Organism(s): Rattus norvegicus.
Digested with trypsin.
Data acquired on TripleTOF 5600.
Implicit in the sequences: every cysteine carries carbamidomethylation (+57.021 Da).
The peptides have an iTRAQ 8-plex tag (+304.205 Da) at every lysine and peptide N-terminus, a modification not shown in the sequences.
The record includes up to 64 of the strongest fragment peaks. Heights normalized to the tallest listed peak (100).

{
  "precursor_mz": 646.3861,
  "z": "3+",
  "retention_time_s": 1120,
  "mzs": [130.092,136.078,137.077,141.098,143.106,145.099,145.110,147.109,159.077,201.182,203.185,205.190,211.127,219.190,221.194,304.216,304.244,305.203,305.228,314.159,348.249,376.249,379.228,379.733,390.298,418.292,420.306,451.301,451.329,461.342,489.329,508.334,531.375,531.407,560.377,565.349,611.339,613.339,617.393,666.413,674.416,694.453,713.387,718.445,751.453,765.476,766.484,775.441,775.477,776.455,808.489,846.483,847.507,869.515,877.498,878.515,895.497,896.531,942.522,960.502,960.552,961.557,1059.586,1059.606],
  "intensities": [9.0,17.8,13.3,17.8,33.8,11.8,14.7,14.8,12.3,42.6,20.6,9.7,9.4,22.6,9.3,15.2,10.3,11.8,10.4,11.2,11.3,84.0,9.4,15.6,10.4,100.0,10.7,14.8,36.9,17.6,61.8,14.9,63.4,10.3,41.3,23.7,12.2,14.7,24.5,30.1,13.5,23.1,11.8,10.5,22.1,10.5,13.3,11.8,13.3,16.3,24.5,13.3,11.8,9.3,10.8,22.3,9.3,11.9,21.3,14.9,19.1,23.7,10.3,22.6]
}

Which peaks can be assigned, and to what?
b1 at 376.249, b2 at 489.329, b3 at 560.377, y4 at 666.413, b4 at 617.393, b9 at 1059.606, b8-H2O at 942.522, b8 at 960.552, a2 at 461.342, y2 at 508.334, b7 at 846.483, a1 at 348.249, b5 at 718.445, y5 at 765.476

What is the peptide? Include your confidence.
AIAGTGANVIVTGGK
Assignment confidence: 99%

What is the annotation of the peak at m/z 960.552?
m/z 960.552, ion b8, the first 8 residues (AIAGTGAN), charge 1+.

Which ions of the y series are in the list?
y2, y4 and y5.